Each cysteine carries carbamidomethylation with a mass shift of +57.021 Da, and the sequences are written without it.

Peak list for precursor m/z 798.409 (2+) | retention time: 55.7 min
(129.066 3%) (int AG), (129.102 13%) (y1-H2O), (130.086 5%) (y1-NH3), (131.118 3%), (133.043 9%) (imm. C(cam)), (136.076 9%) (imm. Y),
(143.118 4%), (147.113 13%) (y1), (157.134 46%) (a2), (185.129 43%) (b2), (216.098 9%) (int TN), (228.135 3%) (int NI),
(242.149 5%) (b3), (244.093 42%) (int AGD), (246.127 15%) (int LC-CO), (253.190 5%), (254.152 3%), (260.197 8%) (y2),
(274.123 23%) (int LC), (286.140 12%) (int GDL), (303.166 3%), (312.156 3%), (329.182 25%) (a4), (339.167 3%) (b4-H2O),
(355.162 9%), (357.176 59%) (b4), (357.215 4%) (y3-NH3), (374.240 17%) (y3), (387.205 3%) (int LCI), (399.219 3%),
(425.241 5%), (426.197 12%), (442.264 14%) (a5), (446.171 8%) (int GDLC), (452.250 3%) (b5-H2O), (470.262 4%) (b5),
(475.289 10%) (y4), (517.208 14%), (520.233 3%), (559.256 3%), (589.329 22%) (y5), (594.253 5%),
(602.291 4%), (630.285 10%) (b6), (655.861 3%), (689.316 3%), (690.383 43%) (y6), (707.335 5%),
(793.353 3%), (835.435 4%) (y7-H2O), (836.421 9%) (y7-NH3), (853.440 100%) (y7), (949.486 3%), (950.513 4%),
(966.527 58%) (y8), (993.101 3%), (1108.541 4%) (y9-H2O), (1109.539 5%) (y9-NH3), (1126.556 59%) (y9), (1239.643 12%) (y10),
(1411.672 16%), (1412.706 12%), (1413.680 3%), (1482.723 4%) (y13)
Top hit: IAGDLCIYTNTNIK
Match probability: 0.99
Modified residues: only the fixed ones | Calculated mass: 1594.8025 Da | Protein: ATP-dependent protease subunit HslV (hslV, O25253) | Position in protein: 163-176 | Taxon: Helicobacter pylori | Precursor neutral mass: 1594.803 Da | Stretches of unproven order: none

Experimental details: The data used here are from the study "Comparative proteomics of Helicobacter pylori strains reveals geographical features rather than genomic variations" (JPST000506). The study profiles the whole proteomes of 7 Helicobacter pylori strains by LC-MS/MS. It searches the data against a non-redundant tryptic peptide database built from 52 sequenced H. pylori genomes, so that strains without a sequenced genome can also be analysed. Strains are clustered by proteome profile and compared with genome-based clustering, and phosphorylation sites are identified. The sample: organism: Helicobacter pylori. Digestion of the proteins employed trypsin.